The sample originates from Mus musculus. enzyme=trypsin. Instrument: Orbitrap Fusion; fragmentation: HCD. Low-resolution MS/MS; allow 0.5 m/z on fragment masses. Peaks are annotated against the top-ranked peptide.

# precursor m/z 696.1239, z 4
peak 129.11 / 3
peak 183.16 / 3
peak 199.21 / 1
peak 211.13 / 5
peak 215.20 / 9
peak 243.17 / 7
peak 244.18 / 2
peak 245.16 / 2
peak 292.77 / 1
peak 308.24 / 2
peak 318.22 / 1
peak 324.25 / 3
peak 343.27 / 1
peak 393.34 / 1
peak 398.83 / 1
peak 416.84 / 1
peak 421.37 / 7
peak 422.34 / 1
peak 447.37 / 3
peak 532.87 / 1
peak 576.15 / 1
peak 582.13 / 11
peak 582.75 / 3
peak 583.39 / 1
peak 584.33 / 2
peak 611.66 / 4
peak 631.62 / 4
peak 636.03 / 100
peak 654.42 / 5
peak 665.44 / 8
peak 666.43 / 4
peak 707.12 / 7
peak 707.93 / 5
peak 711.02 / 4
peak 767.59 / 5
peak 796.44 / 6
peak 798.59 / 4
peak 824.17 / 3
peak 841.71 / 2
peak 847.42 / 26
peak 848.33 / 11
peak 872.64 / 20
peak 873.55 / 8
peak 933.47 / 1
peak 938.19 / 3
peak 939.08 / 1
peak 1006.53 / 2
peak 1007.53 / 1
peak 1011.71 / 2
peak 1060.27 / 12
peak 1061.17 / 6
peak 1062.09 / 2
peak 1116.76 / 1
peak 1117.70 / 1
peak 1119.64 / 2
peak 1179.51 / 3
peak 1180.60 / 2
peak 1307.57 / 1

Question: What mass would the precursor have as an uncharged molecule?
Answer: 2780.466 Da, the result of (m/z minus 1.00728) times 4.

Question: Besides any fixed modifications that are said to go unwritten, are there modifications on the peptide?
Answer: Negative.

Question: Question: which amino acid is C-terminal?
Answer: K = lysine.

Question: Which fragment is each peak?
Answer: 129.11 (y1-H2O) | 215.20 (a2) | 447.37 (y4) | 582.13 (y15³⁺) | 654.42 (y11²⁺) | 707.12 (y18³⁺) | 711.02 (y12²⁺) | 767.59 (y13²⁺) | 824.17 (y14²⁺) | 847.42 (y22³⁺) | 872.64 (y15²⁺) | 938.19 (y16²⁺) | 1060.27 (y18²⁺) | 1179.51 (y10) | 1180.60 (y10 13C)

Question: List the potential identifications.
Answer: LEPPLIPFMPLLIKDMTFTHEGNK, 99%